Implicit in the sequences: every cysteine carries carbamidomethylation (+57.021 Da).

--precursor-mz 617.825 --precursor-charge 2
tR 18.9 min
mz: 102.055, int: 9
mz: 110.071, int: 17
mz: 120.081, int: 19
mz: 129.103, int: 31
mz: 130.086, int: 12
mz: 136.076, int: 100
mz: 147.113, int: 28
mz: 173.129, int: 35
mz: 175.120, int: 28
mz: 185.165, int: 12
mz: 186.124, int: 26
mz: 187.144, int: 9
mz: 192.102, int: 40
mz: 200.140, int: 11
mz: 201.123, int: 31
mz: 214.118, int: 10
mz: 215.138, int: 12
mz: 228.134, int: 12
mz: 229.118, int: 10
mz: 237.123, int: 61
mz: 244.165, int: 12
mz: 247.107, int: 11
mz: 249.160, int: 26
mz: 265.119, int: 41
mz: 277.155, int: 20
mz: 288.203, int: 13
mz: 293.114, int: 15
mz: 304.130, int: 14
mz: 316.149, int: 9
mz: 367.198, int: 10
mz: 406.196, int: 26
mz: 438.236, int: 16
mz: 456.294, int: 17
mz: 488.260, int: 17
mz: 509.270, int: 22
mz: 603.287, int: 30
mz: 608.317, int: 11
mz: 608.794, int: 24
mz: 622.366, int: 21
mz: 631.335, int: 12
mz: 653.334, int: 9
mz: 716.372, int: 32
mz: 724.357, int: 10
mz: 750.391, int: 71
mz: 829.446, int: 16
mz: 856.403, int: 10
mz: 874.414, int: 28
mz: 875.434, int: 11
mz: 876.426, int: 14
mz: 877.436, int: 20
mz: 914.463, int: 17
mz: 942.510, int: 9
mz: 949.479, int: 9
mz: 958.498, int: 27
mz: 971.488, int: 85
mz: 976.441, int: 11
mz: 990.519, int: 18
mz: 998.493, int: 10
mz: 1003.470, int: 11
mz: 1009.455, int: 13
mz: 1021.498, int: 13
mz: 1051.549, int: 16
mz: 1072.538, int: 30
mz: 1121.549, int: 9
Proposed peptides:
  IYELIDGQQR - 99%
PTMs: none | Explained intensity: 26% | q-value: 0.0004 | Protein match: DUF262 domain-containing protein (VC_1766, Q9KR77) | Location: 75-84 | Protein's organism: Vibrio cholerae | Precursor neutral mass: 1233.635 Da | Stretches of unproven order: G7-Q9
Assignments: [(136.076, "imm Y"), (716.372, "y6"), (603.287, "y5"), (175.120, "y1"), (958.498, "y8"), (249.160, "a2"), (406.196, "b3"), (277.155, "b2"), (488.260, "y4"), (914.463, "b8-H2O"), (829.446, "y7"), (102.055, "imm E"), (1121.549, "y9")]
Probable co-eluting peptide: ISDLSATISTLPPHQGSK (3+, m/z 618.00): y1 147.113, b2 201.123, b3 316.149, y6 653.334, y7 750.391, y10 1051.549

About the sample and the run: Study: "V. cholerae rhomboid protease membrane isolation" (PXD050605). The sample material stems from Vibrio cholerae O1 biovar El Tor str. N16961. Sample details: strain: N16961; material: membrane fraction; fraction: gel band 10. Protease: trypsin. Instrument = Orbitrap Fusion Lumos.